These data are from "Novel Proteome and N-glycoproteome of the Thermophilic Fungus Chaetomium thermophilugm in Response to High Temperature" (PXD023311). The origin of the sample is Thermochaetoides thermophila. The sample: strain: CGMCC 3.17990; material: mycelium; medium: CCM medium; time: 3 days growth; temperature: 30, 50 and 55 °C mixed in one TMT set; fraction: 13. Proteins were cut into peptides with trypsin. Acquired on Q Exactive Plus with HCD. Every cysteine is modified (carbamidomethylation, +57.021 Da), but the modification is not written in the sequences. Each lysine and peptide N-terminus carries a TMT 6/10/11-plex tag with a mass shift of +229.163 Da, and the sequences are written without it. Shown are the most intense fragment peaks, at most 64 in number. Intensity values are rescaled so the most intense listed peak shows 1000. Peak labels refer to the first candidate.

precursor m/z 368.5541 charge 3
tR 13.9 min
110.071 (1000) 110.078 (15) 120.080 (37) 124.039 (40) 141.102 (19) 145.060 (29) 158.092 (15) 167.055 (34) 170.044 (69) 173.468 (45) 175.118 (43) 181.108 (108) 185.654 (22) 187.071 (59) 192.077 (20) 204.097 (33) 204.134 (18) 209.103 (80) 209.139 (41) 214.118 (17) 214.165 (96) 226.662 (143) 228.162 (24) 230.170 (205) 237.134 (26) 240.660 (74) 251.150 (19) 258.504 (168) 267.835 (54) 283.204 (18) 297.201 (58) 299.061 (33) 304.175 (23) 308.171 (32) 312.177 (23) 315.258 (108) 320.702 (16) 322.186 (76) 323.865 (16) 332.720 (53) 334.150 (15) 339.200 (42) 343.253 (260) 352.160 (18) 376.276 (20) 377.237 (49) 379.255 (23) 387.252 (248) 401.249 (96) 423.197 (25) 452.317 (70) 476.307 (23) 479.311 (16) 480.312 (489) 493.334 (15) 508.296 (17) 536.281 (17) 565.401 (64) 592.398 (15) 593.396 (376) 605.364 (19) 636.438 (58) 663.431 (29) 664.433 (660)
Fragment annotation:
y2	204.097
b1	343.253
b2	480.312
b2²⁺	240.660
b3	593.396
b3²⁺	297.201
b4	664.433
b4²⁺	332.720
b5²⁺	401.249
y2-NH3	187.071
y4-NH3	423.197
a1	315.258
a2	452.317
a3	565.401
a4	636.438
internal AH-CO	181.108
internal AH	209.103
internal HV-CO	209.139
internal VN	214.118
internal HV	237.134
internal HL	251.150
internal AHV	308.171
internal HLA	322.186
H immonium	110.071
cleaved tag	230.170
Leading candidate: LHLAHVNA (0.95)
Mods: only the fixed ones; Theoretical neutral mass: 1102.6450 Da; Precursor mass error: -4.1 ppm; Backbone bonds with an ion: 6 of 7; From protein: Adenosylhomocysteinase (CTHT_0031560, G0S4M7); Protein positions: 414-421; Species: Chaetomium thermophilum; Measured neutral mass: 1102.640 Da